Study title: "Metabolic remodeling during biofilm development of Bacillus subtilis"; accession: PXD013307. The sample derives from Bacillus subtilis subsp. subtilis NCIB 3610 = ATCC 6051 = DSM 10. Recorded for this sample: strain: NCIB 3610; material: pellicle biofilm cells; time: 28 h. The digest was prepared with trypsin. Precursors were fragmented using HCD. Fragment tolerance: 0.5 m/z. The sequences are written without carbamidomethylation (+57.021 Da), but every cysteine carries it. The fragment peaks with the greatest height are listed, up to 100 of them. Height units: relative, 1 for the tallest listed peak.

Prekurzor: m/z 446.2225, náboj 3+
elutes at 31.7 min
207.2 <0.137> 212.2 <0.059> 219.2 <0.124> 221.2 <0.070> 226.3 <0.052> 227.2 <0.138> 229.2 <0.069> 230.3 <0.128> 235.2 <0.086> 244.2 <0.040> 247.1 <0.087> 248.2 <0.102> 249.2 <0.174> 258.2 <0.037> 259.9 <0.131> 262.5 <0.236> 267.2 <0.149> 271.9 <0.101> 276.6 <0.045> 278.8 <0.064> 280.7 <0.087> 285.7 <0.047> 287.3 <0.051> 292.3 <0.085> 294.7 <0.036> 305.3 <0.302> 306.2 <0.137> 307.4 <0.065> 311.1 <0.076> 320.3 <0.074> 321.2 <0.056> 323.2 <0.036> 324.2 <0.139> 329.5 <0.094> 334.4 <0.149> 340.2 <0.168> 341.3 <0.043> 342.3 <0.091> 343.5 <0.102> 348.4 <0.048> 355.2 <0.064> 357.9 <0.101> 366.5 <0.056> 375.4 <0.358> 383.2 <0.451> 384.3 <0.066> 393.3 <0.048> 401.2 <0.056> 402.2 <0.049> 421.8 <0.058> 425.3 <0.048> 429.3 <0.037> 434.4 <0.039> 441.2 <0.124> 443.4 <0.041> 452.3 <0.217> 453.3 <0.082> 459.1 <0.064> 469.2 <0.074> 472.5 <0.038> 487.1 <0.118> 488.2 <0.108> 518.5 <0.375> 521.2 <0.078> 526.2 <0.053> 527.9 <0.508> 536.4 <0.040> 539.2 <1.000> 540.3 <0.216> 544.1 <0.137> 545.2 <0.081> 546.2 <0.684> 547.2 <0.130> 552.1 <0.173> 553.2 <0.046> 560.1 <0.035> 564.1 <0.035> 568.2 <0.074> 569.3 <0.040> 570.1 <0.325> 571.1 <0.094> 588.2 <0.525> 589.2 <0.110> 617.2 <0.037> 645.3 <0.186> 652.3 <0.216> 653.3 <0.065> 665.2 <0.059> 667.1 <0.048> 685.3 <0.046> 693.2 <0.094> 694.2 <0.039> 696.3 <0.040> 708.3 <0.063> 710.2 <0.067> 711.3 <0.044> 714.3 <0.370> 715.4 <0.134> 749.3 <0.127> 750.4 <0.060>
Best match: EHGYTPISFGTK [99%]
Modifications: none
Error: -0.2 ppm
Explained intensity: 32%
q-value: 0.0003
Measured neutral mass: 1335.646 Da
Ions assigned: 248.2 (y2), 249.2 (b2-H2O), 267.2 (b2), 305.3 (y3), 324.2 (b3), 343.5 (b6^2+), 375.4 (y7^2+), 452.3 (y4), 453.3 (y4 iso1), 487.1 (b4), 539.2 (y5), 540.3 (y5 iso1), 588.2 (b5), 589.2 (b5 iso1), 652.3 (y6), 653.3 (y6 iso1), 685.3 (b6), 749.3 (y7), 750.4 (y7 iso1)